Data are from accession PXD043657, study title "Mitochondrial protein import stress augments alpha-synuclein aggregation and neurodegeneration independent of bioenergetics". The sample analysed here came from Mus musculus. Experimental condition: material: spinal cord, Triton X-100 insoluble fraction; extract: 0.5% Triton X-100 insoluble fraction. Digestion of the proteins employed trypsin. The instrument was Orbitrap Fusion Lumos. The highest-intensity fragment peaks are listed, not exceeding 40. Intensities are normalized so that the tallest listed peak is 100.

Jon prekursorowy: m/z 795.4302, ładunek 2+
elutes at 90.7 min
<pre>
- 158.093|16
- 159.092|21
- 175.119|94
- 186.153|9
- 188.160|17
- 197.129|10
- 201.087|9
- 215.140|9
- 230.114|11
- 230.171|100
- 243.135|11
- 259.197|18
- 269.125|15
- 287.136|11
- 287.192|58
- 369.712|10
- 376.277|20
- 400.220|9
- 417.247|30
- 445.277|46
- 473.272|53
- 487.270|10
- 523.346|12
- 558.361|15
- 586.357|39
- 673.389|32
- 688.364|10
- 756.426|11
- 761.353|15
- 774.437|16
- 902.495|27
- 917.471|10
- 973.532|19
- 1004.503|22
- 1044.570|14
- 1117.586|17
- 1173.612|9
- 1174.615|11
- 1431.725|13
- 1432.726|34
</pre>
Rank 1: (tmt)-GWLSTQAAELER, 0.99
Formula: C67[13C]4H113N18[15N]O22; Monoisotopic mass: 1588.8412 Da; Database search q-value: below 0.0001; Protein match: Nestin (Nes, Q6P5H2); Residues: 124-135; Organism: Mus musculus; Residues the ladder does not order: L10-E11
Annotation: y1 = 175.119; y3 = 417.247; y6 = 688.364; y8 = 917.471; y9 = 1004.503; y10 = 1117.586; b1 = 287.192; b2 = 473.272; b3 = 586.357; b4 = 673.389; b5 = 774.437; b6 = 902.495; b7 = 973.532; b8 = 1044.570; b9 = 1173.612; y1-17 = 158.093; y2-17 = 287.136; y3-17 = 400.220; b5-18 = 756.426; a1 = 259.197; a2 = 445.277; a3 = 558.361; int(AE) = 201.087; int(EL-28) = 215.140; int(TQ) = 230.114; int(EL) = 243.135; imm. W = 159.092; cleaved tag = 230.171; b9 iso1 = 1174.615